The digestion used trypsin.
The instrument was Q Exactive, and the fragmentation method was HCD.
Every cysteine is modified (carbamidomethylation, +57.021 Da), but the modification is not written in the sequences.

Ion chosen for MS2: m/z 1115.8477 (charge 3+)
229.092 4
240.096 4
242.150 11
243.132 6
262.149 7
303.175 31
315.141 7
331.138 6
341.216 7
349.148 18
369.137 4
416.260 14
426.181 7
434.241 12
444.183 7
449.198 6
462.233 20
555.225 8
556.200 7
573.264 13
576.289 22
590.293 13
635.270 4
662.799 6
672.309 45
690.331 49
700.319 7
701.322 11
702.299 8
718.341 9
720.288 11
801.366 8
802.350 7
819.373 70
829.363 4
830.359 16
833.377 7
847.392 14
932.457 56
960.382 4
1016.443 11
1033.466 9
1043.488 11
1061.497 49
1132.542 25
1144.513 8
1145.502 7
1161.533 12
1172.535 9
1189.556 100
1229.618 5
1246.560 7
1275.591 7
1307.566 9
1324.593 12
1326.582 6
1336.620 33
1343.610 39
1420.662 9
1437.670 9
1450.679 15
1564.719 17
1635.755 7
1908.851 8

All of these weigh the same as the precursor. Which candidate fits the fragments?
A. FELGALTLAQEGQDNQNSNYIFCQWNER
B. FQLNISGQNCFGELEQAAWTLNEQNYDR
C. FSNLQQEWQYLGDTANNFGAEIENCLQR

(C)
Match counts for b and y ions: 1 for A, 1 for B and 23 for C.

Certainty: firm
Peak annotations: int. NN = 229.09, int. LQ = 242.15, int. EI = 243.13, y2 = 303.18, int. WQ = 315.14, b3-H2O = 331.14, b3 = 349.15, y3 = 416.26, a4 = 434.24, int. QEW = 444.18, int. YLGD = 449.20, b4 = 462.23, b5-NH3 = 573.26, y4 = 576.29, b5 = 590.29, y5 = 690.33, b6-NH3 = 701.32, b6 = 718.34, y6-H2O = 801.37, y6-NH3 = 802.35, y6 = 819.37, b7-NH3 = 830.36, b7 = 847.39, y7 = 932.46, b8-NH3 = 1016.44, b8 = 1033.47, y8-H2O = 1043.49, y8 = 1061.50, y9 = 1132.54, b9-NH3 = 1144.51, b9 = 1161.53, y10-NH3 = 1172.54, y10 = 1189.56, b10-NH3 = 1307.57, b10 = 1324.59, y11 = 1336.62, b11-NH3 = 1420.66, b11 = 1437.67, y12 = 1450.68, y13 = 1564.72, y14 = 1635.76, y17 = 1908.85